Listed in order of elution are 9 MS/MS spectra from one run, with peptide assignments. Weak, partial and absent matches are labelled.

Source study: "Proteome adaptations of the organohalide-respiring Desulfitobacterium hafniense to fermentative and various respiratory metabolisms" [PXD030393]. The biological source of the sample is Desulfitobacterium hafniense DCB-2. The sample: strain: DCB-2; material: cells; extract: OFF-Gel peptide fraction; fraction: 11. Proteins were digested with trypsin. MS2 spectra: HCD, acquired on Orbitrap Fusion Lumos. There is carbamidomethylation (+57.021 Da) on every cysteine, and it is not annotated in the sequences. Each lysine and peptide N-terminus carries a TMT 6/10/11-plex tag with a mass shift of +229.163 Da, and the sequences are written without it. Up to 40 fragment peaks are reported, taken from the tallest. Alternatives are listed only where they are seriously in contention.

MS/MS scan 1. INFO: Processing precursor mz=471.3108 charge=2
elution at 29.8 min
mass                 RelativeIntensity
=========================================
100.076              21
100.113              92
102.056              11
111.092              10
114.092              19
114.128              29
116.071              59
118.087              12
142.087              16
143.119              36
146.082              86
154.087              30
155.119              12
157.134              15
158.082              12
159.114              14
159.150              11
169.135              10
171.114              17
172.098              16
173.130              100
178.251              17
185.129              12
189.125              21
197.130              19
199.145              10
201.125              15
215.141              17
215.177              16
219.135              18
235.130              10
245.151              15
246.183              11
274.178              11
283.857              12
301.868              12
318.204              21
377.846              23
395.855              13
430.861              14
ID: no peptide assigned

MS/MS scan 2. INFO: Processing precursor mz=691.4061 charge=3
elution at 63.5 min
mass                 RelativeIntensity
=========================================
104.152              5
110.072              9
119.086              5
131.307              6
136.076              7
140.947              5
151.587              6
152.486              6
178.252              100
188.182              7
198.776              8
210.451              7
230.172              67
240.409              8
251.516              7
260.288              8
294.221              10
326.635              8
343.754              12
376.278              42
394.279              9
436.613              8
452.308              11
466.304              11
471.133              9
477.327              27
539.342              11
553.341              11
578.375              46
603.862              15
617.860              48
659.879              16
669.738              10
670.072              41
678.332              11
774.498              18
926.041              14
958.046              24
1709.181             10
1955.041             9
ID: KVTGSSSEM[Oxidation]LTTK
Probability correct: 98%
Ion assignments:
376.278 y(1) +K
477.327 y(2) +T
578.375 y(3) +T
294.221 b(1)++ +K
343.754 b(2)++ +V
394.279 b(3)++ +T
466.304 b(5)++ +GS
553.341 b(7)++ +SS
617.860 b(8)++ +E
774.498 y(5)-CH4SO
670.072 parent-CH4SO+++
230.172 whole tag

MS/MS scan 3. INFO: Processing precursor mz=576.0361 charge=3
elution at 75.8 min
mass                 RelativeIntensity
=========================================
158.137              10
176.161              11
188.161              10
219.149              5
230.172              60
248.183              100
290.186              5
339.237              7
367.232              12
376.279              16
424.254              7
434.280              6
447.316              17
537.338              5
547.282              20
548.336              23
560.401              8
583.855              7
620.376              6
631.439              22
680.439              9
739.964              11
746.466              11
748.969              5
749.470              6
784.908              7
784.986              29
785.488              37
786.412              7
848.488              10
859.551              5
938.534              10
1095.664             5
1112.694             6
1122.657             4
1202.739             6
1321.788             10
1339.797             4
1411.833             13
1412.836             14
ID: no confident match

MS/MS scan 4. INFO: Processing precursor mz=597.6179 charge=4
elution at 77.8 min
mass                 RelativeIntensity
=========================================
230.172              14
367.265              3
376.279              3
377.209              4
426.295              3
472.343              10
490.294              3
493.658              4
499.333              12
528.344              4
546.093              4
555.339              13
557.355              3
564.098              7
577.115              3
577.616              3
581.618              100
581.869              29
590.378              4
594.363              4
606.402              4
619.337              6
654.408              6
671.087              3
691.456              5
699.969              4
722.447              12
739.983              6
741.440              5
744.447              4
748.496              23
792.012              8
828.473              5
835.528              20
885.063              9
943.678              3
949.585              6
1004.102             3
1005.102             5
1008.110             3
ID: unknown

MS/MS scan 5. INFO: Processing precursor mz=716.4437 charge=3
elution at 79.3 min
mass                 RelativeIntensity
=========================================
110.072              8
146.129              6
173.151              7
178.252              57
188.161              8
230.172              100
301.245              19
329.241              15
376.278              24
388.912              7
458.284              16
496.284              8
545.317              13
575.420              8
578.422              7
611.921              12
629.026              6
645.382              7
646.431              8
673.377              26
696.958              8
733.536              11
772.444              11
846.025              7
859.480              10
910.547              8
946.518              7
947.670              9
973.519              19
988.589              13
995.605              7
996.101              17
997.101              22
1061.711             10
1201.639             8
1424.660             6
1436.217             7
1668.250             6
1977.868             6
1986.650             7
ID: VESQVSNLNTLKK
Probability correct: 99%
Ion assignments:
376.278 y(1) +K
733.536 y(2) +K
947.670 y(4) +TL
1061.711 y(5) +N
329.241 b(1) +V
458.284 b(2) +E
545.317 b(3) +S
673.377 b(4) +Q
772.444 b(5) +V
859.480 b(6) +S
973.519 b(7) +N
301.245 a(1)
645.382 a(4)
230.172 whole tag

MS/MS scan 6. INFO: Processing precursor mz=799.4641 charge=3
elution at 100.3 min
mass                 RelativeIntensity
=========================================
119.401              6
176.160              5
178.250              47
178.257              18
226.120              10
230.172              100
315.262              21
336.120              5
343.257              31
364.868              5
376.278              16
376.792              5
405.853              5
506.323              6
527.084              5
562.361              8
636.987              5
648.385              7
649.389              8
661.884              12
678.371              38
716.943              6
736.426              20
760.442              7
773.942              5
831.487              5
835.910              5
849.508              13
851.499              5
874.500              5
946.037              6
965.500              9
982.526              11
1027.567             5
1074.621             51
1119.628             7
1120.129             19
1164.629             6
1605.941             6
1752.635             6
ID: IYGDWTKPQLSSWK
Probability correct: 99%
Ion assignments:
376.278 y(1) +K
562.361 y(2) +W
649.389 y(3) +S
736.426 y(4) +S
849.508 y(5) +L
1074.621 y(7) +PQ
946.037 y(12)++
1027.567 y(13)++ +Y
343.257 b(1) +I
506.323 b(2) +Y
678.371 b(4) +GD
965.500 b(6) +WT
661.884 b(7)++ +K
874.500 b(11)++
851.499 y(10)-NH3++
315.262 a(1)
226.120 PQ internal
336.120 YGD internal
230.172 whole tag

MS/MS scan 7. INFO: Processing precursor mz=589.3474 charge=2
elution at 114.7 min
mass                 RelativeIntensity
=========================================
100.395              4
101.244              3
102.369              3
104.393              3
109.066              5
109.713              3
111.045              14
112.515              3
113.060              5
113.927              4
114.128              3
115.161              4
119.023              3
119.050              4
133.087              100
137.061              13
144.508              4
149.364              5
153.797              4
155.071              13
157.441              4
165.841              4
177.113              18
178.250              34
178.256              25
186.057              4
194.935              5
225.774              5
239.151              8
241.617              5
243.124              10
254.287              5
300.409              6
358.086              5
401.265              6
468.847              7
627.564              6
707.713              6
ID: not identified

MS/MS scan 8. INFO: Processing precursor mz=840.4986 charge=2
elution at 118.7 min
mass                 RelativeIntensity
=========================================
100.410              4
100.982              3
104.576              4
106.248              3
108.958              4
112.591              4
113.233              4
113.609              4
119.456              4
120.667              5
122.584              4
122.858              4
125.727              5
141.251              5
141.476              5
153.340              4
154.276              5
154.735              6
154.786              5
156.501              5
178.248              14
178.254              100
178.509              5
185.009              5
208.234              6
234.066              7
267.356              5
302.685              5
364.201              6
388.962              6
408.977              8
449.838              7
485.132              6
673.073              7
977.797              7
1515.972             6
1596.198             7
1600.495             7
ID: no confident match

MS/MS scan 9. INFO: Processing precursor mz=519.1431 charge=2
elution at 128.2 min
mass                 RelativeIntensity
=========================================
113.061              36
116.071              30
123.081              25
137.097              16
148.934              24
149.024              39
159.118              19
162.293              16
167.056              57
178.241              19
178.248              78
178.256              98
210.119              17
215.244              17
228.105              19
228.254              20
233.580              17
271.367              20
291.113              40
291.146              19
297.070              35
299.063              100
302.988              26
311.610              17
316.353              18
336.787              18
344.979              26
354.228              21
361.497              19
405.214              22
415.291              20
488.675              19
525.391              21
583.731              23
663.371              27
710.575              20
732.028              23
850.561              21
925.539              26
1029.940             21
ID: unidentified